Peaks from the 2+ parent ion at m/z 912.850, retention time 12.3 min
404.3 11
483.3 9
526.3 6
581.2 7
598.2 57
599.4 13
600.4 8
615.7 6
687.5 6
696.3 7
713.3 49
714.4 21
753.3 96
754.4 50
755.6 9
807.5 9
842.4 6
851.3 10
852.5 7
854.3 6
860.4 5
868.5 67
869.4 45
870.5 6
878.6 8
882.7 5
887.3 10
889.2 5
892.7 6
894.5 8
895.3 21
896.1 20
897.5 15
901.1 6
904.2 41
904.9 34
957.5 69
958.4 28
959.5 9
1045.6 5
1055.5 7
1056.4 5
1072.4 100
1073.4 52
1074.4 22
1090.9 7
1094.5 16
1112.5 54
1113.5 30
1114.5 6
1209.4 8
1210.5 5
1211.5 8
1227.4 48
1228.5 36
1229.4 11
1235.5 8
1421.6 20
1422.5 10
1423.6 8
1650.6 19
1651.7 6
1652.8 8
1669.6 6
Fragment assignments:
404.3	y4
753.3	y7 +YGE
868.5	y8 +D
1112.5	y10 +ED
1227.4	y11 +D
483.3	b3 +RYY
598.2	b4 +D
713.3	b5 +D
842.4	b6 +E
957.5	b7 +D
1072.4	b8 +D
1235.5	b9 +Y
1421.6	b11 +GE
1650.6	b14 +GGD
851.3	y8-NH3
1094.5	y10-H2O
1209.4	y11-H2O
581.2	b4-NH3
696.3	b5-NH3
1055.5	b8-NH3
904.2	precursor-H2O++
599.4	b4 isotope
714.4	b5 isotope
754.4	y7 isotope
869.4	y8 isotope
958.4	b7 isotope
1056.4	b8-NH3 isotope
1073.4	b8 isotope
1113.5	y10 isotope
1228.5	y11 isotope
1422.5	b11 isotope
1651.7	b14 isotope
What it could be:
#1 RYYDDEDDYGEGGDR	0.99
Modified residues: none
Chemical formula: C75H101N21O33
Calculated mass: 1823.6871 Da
Matched intensity: 77%
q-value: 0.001
Source protein: Probable eukaryotic initiation factor 4A (LINJ_35_3150, A4IBK1)
Residues: 277-291
Species: Leishmania infantum
Observed mass: 1823.685 Da
Stretches of unproven order: R1-Y3, G10-E11, G12-D14

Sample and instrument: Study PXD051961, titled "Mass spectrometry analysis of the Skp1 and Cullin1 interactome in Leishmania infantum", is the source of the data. This sample is of Leishmania infantum origin. Conditions of this sample: material: promastigote cells; genotype: parental Cas9 T7 (untagged control); treatment: anti-myc pull-down, no bait (control); extract: anti-myc immunoprecipitate, on-bead tryptic digest. The protease here was trypsin. Tandem mass spectra were obtained on LTQ Orbitrap Velos by means of CID fragmentation. Expect fragment mass errors of up to 0.5 m/z.